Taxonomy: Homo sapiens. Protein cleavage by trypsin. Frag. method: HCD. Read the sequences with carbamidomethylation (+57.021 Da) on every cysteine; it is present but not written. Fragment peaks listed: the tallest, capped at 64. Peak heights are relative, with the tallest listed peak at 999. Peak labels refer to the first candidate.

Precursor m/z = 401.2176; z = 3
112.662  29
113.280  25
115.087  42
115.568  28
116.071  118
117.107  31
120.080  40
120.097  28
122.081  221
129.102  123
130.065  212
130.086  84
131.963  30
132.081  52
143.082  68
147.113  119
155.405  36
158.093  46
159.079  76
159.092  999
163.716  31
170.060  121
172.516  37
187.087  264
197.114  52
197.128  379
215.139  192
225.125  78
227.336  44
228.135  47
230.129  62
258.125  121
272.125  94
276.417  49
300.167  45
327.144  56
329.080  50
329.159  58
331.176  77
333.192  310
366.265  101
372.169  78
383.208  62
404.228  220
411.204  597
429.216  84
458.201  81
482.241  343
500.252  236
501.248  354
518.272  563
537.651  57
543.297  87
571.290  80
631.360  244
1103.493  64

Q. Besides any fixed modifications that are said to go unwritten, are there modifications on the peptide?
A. Negative.

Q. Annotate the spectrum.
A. AA-CO internal = 115.09; y1-H2O = 129.10; y1-NH3 = 130.09; AA internal = 143.08; y1 = 147.11; Imm-W = 159.09; a2 = 215.14; b2-H2O = 225.13; LN internal = 228.14; WA-CO internal = 230.13; WA internal = 258.13; WAA internal = 329.16; y2 = 333.19; NAW internal = 372.17; y3 = 404.23; b3-H2O = 411.20; b3 = 429.22; b4-H2O = 482.24; b4 = 500.25; y4-NH3 = 501.25; y4 = 518.27; a5 = 543.30; b5 = 571.29; y5 = 631.36

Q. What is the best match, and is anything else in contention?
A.
  ELWAALNAWK: high, 99%

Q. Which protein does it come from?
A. Grancalcin (GCA, P28676), residues 116 to 125.